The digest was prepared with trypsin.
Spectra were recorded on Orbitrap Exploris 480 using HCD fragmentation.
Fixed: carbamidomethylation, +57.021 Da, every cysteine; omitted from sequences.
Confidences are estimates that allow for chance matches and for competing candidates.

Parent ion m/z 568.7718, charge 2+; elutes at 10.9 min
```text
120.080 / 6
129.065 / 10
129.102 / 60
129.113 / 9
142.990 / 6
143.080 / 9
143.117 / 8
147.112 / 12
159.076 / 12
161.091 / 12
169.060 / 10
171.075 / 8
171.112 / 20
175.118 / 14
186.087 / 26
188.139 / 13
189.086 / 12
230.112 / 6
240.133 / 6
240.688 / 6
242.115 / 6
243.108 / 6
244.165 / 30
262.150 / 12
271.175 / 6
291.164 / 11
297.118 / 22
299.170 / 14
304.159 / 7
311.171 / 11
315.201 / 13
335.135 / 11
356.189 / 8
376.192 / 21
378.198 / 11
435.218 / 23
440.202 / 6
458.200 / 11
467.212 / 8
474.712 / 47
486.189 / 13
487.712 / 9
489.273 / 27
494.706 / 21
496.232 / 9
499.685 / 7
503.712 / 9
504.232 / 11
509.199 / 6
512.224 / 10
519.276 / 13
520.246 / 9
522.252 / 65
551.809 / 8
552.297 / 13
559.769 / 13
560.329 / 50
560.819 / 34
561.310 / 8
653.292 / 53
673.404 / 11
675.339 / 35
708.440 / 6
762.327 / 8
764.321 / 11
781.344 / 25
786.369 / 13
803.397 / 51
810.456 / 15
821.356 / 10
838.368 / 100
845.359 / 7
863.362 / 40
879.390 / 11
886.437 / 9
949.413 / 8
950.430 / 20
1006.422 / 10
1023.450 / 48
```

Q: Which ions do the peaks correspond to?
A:
147.112 y1 +K
291.164 y3 +GS
378.198 y4 +S
435.218 y5 +G
522.252 y6 +S
653.292 y7 +M
781.344 y8 +Q
838.368 y9 +G
1023.450 y11 +GQ
512.224 y11^2
171.112 b2 +LG
299.170 b3 +Q
356.189 b4 +G
129.102 y1-18
504.232 y6-18
764.321 y8-17
821.356 y9-17
949.413 y10-17
474.712 y10-18^2
1006.422 y11-17
503.712 y11-17^2
143.117 a2
271.175 a3
559.769 p-18^2
243.108 internal-GQG

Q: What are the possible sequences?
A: LGQGQMSGSGSK 99%

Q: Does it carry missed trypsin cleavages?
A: None.

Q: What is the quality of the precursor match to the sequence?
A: From the calculated m/z, 568.7719, an error of -0.1 ppm follows.

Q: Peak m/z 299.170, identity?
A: m/z: 299.170 | Ion: b3 | Description: the first 3 residues (LGQ), charge 1+

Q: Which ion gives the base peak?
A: The peak at m/z 838.368 is y9: the last 9 residues (GQMSGSGSK), charge 1+.